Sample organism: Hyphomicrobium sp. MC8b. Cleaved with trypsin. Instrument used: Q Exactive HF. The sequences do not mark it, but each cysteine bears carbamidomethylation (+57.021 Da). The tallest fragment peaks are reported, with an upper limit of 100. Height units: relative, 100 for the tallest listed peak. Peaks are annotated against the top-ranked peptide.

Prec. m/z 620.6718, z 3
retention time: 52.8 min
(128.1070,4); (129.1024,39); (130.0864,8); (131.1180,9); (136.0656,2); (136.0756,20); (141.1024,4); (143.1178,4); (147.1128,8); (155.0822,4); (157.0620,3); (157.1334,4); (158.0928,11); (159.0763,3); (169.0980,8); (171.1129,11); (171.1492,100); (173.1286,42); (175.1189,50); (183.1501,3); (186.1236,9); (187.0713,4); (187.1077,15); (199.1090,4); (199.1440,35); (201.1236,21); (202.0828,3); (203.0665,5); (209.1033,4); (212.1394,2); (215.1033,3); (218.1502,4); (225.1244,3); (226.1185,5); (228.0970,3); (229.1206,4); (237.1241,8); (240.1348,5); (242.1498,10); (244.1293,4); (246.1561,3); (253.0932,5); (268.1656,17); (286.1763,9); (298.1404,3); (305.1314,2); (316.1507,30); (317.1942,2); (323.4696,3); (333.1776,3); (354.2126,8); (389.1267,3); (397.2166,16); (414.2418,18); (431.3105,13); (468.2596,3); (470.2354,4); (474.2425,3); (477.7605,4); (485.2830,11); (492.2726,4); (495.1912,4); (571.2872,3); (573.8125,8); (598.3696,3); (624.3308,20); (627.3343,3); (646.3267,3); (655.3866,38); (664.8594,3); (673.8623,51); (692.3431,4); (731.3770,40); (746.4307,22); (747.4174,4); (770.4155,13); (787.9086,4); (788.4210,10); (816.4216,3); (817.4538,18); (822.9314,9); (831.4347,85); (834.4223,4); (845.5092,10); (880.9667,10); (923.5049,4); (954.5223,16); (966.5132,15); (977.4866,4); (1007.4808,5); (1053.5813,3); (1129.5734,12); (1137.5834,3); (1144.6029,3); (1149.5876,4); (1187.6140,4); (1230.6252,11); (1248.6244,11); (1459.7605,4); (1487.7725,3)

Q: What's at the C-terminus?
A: Arginine, R.

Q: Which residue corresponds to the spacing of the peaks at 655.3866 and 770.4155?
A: Taking the difference yields 115.0289, in agreement with aspartate (D), residue mass 115.0269.

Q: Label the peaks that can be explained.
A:
- 136.0756: imm(Y)
- 141.1024: internal AP-CO
- 143.1178: internal GI-CO
- 158.0928: y1-NH3
- 169.0980: internal AP
- 171.1129: internal GI
- 171.1492: a2
- 173.1286: internal SI-CO
- 175.1189: y1
- 187.1077: internal VS
- 199.1440: b2
- 201.1236: internal SI
- 215.1033: internal DV
- 229.1206: internal ID
- 240.1348: internal APA
- 242.1498: internal GIA
- 246.1561: y2
- 268.1656: b3-H2O
- 286.1763: b3
- 298.1404: internal SID-H2O
- 316.1507: internal SID
- 317.1942: y3
- 397.2166: y4-NH3
- 414.2418: y4
- 468.2596: y5-NH3
- 485.2830: y5
- 492.2726: y10^2+
- 598.3696: y6
- 624.3308: y12^2+
- 655.3866: y7
- 664.8594: y13-H2O^2+
- 673.8623: y13^2+
- 731.3770: y14^2+
- 770.4155: y8
- 831.4347: y16^2+
- 880.9667: y17^2+
- 966.5132: y10-NH3
- 1129.5734: y11-NH3
- 1187.6140: b11-H2O
- 1230.6252: y12-NH3

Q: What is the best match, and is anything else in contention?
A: VVSIDVTYGRDGIAPAAR [99%]

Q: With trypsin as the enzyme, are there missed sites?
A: Count: 1. Location: after R10.